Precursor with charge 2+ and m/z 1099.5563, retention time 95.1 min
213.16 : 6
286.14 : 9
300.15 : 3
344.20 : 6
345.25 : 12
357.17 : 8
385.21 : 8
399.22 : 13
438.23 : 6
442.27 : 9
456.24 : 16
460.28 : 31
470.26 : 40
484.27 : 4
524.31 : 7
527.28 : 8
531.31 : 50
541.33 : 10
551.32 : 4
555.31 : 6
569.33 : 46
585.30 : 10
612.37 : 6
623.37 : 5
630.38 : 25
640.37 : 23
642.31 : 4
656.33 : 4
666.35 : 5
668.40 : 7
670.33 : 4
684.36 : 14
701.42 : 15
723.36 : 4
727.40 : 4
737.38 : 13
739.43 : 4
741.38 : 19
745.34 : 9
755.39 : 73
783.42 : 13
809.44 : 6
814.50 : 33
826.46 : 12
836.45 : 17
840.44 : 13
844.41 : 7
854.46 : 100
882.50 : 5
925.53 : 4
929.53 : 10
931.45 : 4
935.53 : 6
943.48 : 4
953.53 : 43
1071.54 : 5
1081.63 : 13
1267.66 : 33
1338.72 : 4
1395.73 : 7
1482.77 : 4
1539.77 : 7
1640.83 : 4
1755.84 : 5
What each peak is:
745.34 → y7+
844.41 → y8+
943.48 → y9+
1071.54 → y10+
1267.66 → y12+
1338.72 → y13+
1395.73 → y14+
1482.77 → y15+
1539.77 → y16+
1640.83 → y17+
1755.84 → y18+
213.16 → b2+
344.20 → b3+
931.45 → b10+
Best match: VLMVDTGSGAPVQVVC[+57.0215]GAPNAR, very likely
Monoisotopic mass: 2197.0984 Da
Precursor mass error: -0.1 ppm
Bond coverage: 13 of 21
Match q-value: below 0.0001
Neutral mass: 2197.098 Da
Order not shown by the fragments: V1-L2, P11-V12, C16-R22

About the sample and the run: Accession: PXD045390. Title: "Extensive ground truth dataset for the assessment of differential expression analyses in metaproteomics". The peptides result from digestion with trypsin. Instrument used: Orbitrap Exploris 480. Fragmentation used: HCD.